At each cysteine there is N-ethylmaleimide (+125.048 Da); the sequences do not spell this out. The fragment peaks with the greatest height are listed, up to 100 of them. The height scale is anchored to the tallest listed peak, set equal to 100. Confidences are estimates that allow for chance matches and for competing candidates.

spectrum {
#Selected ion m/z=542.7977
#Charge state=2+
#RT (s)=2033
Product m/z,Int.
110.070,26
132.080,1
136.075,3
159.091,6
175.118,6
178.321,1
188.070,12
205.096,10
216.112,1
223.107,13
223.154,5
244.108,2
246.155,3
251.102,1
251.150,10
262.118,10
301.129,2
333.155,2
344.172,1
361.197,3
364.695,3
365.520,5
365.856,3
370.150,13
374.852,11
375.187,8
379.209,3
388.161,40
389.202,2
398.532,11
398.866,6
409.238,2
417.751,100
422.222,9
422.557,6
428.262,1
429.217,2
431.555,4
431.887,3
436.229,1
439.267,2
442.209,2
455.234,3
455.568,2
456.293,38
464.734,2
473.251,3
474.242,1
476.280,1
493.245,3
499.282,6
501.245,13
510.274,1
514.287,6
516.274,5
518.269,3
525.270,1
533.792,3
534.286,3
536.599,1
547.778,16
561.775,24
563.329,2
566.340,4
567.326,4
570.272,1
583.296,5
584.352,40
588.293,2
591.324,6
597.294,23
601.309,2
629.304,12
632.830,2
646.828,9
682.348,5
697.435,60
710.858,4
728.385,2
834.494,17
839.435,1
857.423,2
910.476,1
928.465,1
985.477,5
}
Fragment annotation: 175.118 [y1 +R] | 246.155 [y2 +A] | 456.293 [y4 +PI] | 584.352 [y5 +Q] | 697.435 [y6 +L] | 834.494 [y7 +H] | 417.751 [y7^2] | 499.282 [y8^2 +Y] | 251.102 [b2 +SY] | 388.161 [b3 +H] | 501.245 [b4 +L] | 629.304 [b5 +Q] | 839.435 [b7 +PI] | 910.476 [b8 +A] | 439.267 [y4-NH3] | 567.326 [y5-NH3] | 409.238 [y7-NH3^2] | 370.150 [b3-H2O] | 223.107 [a2] | 473.251 [a4] | 601.309 [a5] | 533.792 [precursor-H2O^2] | 534.286 [precursor-NH3^2] | 223.154 [int(HL-CO)] | 251.150 [int(HL)] | 301.129 [int(YH)] | 379.209 [int(HLQ)] | 110.070 [imm H] | 136.075 [imm Y]
Match: SYHLQPIAR (almost certain)
PTMs: none; Elemental formula: C49H77N15O13; Matched intensity: 62%; Bond coverage: 7 of 8; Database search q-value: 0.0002; Neutral mass: 1083.581 Da; Termini: one end was not made by the enzyme; Order not fixed by the main ion series: P6-I7

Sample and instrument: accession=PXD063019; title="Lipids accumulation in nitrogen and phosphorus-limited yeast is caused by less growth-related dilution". The study's record names Yarrowia lipolytica and Rhodotorula toruloides. Experimental condition: strain: IFO0880; material: cells; method: label-free data-dependent acquisition, Orbitrap Fusion Lumos. Protease: trypsin. Frag. method: HCD.